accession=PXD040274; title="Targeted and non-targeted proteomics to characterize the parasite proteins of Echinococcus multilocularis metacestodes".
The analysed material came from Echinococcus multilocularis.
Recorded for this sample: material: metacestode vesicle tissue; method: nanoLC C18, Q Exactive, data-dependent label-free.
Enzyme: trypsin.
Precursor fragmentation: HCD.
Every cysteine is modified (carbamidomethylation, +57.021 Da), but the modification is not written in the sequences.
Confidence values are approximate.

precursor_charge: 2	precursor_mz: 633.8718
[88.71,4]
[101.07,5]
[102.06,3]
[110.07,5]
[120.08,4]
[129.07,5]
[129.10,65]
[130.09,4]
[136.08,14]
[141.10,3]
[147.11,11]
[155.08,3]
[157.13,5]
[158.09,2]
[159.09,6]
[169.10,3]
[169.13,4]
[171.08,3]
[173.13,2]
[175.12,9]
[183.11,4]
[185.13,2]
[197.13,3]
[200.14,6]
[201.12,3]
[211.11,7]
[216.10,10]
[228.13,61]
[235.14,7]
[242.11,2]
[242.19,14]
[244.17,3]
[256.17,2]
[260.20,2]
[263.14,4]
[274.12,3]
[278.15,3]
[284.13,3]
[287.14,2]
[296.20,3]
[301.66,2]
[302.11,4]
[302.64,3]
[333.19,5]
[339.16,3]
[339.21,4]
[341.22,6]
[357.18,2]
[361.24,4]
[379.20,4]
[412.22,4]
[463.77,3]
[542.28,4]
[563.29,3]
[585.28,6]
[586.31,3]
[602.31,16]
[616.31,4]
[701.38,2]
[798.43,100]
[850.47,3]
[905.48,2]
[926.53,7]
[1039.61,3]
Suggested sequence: LNLKPVPGICR (99%)
PTMs: only the fixed ones
Formula: C56H99N17O14S
Theoretical neutral mass: 1265.7278 Da
Error: +1.0 ppm
Bonds covered: 6 of 10
Organism: Echinococcus multilocularis
Residues whose order the peaks leave open: L1-N2, P7-C10
What each peak is:
[88.71,4] = n/a
[101.07,5] = n/a
[102.06,3] = n/a
[110.07,5] = n/a
[120.08,4] = n/a
[129.07,5] = n/a
[129.10,65] = n/a
[130.09,4] = n/a
[136.08,14] = n/a
[141.10,3] = n/a
[147.11,11] = n/a
[155.08,3] = int PG
[157.13,5] = n/a
[158.09,2] = y1-NH3
[159.09,6] = n/a
[169.10,3] = n/a
[169.13,4] = int PV-CO
[171.08,3] = n/a
[173.13,2] = n/a
[175.12,9] = y1
[183.11,4] = n/a
[185.13,2] = n/a
[197.13,3] = int PV
[200.14,6] = a2
[201.12,3] = n/a
[211.11,7] = b2-NH3
[216.10,10] = n/a
[228.13,61] = b2
[235.14,7] = n/a
[242.11,2] = n/a
[242.19,14] = int LK
[244.17,3] = n/a
[256.17,2] = n/a
[260.20,2] = n/a
[263.14,4] = n/a
[274.12,3] = int IC
[278.15,3] = n/a
[284.13,3] = n/a
[287.14,2] = n/a
[296.20,3] = n/a
[301.66,2] = y5^2
[302.11,4] = n/a
[302.64,3] = n/a
[333.19,5] = n/a
[339.16,3] = n/a
[339.21,4] = n/a
[341.22,6] = b3
[357.18,2] = n/a
[361.24,4] = n/a
[379.20,4] = n/a
[412.22,4] = n/a
[463.77,3] = y8^2
[542.28,4] = n/a
[563.29,3] = n/a
[585.28,6] = y5-NH3
[586.31,3] = n/a
[602.31,16] = y5
[616.31,4] = n/a
[701.38,2] = y6
[798.43,100] = y7
[850.47,3] = n/a
[905.48,2] = n/a
[926.53,7] = y8
[1039.61,3] = y9